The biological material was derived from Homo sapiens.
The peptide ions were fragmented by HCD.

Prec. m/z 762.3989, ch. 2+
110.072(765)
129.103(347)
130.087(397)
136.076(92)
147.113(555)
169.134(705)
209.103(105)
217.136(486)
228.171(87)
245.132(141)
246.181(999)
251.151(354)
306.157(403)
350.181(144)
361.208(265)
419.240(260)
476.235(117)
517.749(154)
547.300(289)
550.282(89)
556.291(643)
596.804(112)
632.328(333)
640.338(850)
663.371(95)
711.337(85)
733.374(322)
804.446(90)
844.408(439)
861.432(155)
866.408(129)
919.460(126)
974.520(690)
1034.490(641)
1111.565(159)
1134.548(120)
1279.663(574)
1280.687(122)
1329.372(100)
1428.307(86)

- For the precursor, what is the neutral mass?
  The neutral mass is 1522.783 Da, from (m/z − 1.00728) × 2.

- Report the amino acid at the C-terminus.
  K, lysine.

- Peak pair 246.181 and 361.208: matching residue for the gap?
  Spacing 115.027 -> aspartate (D), residue mass 115.027.

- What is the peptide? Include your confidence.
  IMPAHLQTGVDDVK (0.99)

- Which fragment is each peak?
  y1	147.113
y2	246.181
y3	361.208
y4	476.235
y6	632.328
y7	733.374
y8	861.432
y9	974.520
y10	1111.565
y10 2+	556.291
y12	1279.663
y12 2+	640.338
b2	245.132
b5	550.282
b6	663.371
y1-H2O	129.103
y1-NH3	130.087
y2-H2O	228.171
y8-NH3	844.408
a2	217.136
int(AH)	209.103
int(HL)	251.151
int(PAH)	306.157
int(PAHL)	419.240
int(PAHLQ)	547.300
immonium H	110.072

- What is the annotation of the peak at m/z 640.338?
  The signal at m/z 640.338 corresponds to y12 2+, namely the last 12 residues (PAHLQTGVDDVK), charge 2+.

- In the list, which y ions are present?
  y1, y2, y3, y4, y6, y7, y8, y9, y10 and y12.

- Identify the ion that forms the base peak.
  The annotation at m/z 246.181 is y2, which stands for the last 2 residues (VK), charge 1+.